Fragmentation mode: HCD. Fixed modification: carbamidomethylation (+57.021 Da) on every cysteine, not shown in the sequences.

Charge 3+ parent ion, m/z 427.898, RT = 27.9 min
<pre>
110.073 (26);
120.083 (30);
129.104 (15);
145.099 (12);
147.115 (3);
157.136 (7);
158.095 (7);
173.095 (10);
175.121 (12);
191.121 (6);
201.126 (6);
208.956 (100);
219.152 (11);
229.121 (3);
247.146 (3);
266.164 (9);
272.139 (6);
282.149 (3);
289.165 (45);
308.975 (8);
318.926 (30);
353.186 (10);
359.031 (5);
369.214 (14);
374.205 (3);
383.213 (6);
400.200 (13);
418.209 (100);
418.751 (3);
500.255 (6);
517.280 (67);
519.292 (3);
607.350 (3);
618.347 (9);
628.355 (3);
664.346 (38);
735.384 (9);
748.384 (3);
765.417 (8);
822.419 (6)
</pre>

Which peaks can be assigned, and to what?
y1 +R 175.121, y3 +GG 289.165, y4 +E 418.209, y5 +V 517.280, y6 +F 664.346, y7 +A 735.384, y8 +S 822.419, b2 +HK 266.164, b6 618.347, b7 +F 765.417, b7^2+ 383.213, y1-NH3 158.095, y3-NH3 272.139, y4-H2O 400.200, y5-NH3 500.255, b7-NH3 748.384, b7-H2O^2+ 374.205, int. VE-CO 201.126, int. FV-CO 219.152, int. VE 229.121, int. FV 247.146, int. PPS 282.149, int. PPSA 353.186, immonium H 110.073, immonium F 120.083

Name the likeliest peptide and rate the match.
HKPPSAFVEGGR (98%)

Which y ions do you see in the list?
y1, y3, y4, y5, y6, y7 and y8.

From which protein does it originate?
AP-1 complex subunit beta-1 (AP1B1, Q10567), residues 575 to 586.

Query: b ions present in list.
b2, b6 and b7.